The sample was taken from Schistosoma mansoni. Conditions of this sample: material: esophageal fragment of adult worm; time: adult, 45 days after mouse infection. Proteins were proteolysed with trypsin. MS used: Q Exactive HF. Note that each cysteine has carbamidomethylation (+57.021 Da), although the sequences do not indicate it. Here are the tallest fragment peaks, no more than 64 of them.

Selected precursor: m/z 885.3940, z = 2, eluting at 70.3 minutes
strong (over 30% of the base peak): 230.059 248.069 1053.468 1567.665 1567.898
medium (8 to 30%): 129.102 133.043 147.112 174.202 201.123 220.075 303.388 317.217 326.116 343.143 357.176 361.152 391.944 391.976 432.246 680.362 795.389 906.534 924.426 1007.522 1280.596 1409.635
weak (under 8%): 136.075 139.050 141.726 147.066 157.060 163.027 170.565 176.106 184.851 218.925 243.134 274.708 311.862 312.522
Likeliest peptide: CSIENIEEDFTDGLK
Estimated confidence: almost certain
PTMs: only the fixed ones | Chemical formula: C74H116N18O30S | Calculated mass: 1768.7825 Da | Precursor mass error: -5.1 ppm | Bond coverage: 10 of 14 | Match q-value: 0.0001 | Species: Schistosoma mansoni | Precursor neutral mass: 1768.773 Da | Stretches of unproven order: C1-S2, N5-I6, F10-T11, G13-L14
Peak identities: 147.11 y1 +K, 317.22 y3 +GL, 432.25 y4 +D, 680.36 y6 +FT, 795.39 y7 +D, 924.43 y8 +E, 1053.47 y9 +E, 1280.60 y11 +NI, 1409.64 y12 +E, 248.07 b2 +CS, 361.15 b3 +I, 129.10 y1-H2O, 230.06 b2-H2O, 343.14 b3-H2O, 133.04 a1, 220.08 a2, 201.12 internal SI, 243.13 internal IE, 357.18 internal IEN